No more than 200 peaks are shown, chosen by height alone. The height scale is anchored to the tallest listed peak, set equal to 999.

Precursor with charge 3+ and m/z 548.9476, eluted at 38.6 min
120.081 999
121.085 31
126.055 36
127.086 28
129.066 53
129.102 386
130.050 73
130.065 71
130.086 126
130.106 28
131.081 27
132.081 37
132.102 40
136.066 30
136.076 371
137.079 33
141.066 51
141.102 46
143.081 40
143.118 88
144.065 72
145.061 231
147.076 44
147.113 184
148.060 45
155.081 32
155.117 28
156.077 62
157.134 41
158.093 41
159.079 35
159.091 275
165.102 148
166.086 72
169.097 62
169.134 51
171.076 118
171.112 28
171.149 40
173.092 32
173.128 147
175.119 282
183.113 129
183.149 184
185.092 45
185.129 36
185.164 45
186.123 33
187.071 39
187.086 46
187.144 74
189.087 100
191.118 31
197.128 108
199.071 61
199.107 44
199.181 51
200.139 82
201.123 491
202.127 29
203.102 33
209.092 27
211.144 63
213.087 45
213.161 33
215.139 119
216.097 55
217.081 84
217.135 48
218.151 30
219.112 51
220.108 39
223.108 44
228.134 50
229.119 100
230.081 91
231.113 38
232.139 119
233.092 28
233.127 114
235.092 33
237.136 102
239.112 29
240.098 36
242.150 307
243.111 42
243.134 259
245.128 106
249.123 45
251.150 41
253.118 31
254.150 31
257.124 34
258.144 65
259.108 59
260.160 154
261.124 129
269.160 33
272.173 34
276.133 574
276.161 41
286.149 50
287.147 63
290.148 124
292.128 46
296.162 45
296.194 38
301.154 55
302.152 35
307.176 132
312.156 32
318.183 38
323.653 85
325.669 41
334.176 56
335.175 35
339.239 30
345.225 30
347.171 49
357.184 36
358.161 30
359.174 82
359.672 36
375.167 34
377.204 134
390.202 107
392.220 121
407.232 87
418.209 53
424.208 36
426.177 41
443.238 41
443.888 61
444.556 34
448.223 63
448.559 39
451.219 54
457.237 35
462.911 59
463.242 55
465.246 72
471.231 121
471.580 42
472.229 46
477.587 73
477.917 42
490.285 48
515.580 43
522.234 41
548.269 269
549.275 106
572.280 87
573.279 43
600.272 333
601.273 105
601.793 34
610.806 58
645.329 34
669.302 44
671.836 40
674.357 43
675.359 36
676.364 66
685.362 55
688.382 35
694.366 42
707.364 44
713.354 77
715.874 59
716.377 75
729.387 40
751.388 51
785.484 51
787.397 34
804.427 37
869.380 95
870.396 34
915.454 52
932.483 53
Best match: REANELQQWITEK
Reliability: near certain
Elemental formula: C71H113N21O24; Share of listed intensity explained: 18%; Bonds covered: 10 of 12; From protein: Spectrin alpha chain, non-erythrocytic 1 (Sptan1, P16546); Position in protein: 1098-1110; Neutral mass: 1643.821 Da; Peptide ends: one end was not made by the enzyme; Order taken from the database: R1-E2, T11-E12
Peak labels: y1-H2O+ = 129.102 | y1-NH3+ = 130.086 | y1+ = 147.113 | imm W = 159.091 | y4-NH3++ = 237.136 | y2-H2O+ = 258.144 | b2+ = 286.149 | b5-NH3++ = 292.128 | b3+ = 357.184 | y3+ = 377.204 | a4+ = 443.238 | b4+ = 471.231 | b4+ M+1 = 472.229 | y4+ = 490.285 | a5+ = 572.280 | a5+ M+1 = 573.279 | b5+ = 600.272 | b5+ M+1 = 601.273 | y11-NH3++ = 671.836 | y5+ = 676.364 | a6+ = 685.362 | b6+ = 713.354 | y6-NH3+ = 787.397 | y6+ = 804.427 | y7-NH3+ = 915.454 | y7+ = 932.483

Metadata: Taxon: Mus musculus. The study examines how loss of complex I subunit NDUFS4, in a mouse model of Leigh syndrome, affects complex I structure, assembly and function. This dataset gives label-free relative quantification of proteins in kidney mitochondrial membranes from wild-type and ndufs4 knockout littermates, with repeated injections of one sample per genotype. Sample details: material: kidney mitochondrial membranes; genotype: Ndufs4 knockout (-/-); health: Leigh syndrome model; time: age 4-5 weeks. The proteins underwent trypsin digestion. The measurements used Q Exactive HF as the mass spectrometer and HCD for fragmentation.